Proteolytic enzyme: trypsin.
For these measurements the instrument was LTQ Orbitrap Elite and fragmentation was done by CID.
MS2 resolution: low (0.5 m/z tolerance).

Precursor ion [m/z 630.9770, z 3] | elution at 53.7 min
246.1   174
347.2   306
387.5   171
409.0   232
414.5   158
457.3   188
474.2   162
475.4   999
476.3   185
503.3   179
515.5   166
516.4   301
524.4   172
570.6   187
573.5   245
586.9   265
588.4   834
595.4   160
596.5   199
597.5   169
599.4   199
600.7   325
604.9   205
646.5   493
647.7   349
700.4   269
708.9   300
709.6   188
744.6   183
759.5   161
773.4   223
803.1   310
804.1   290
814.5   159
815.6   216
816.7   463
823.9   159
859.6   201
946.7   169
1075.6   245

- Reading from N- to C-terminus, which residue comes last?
  Arginine, R.

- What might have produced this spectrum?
  DKVAQDSDSEGLK[+43.0058]QTAR
Assignment confidence: 0.90

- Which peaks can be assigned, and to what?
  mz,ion
246.1,y2+
347.2,y3+
409.0,y7++
414.5,b4+
457.3,y4-H2O+
475.4,y4+
476.3,y4+ 13C
524.4,b5-H2O+
646.5,y5+
708.9,b13++
744.6,b7+
759.5,y6+
814.5,b15-H2O++
816.7,y7+
823.9,b15++
946.7,b9+
1075.6,b10+

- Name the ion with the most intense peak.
  m/z 475.4 is identified as y4+, representing the last 4 residues (QTAR), charge 1+.